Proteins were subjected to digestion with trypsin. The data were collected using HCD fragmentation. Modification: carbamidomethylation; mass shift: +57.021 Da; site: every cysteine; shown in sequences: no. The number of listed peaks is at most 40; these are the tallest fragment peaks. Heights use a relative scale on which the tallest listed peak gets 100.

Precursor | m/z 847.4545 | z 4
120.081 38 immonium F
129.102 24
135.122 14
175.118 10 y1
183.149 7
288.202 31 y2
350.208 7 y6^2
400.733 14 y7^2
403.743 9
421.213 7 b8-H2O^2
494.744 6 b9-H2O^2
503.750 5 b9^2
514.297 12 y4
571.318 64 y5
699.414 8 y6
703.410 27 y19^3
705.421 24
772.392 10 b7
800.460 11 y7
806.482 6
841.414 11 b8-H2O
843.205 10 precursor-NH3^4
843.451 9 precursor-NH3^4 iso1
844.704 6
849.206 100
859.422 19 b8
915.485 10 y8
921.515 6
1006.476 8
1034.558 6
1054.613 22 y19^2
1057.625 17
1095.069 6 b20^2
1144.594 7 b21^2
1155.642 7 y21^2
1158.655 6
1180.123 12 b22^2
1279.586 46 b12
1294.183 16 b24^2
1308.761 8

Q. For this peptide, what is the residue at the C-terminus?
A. Arginine (R).

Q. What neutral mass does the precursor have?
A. Taking the proton mass 1.00728 off the m/z and then multiplying by 4 gives 3385.789 Da.

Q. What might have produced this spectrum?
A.
- NVRTATESFASDPILYRPVAVALDTKGPEIR - high, 99%

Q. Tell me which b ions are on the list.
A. b7, b8, b9, b12, b20, b21, b22 and b24.

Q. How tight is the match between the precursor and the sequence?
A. Calc. m/z 847.4571, error -3.1 ppm.

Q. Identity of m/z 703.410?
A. The peak at m/z 703.410 is y19^3: the last 19 residues (PILYRPVAVALDTKGPEIR), charge 3+.

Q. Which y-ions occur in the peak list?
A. y1, y2, y4, y5, y6, y7, y8, y19 and y21.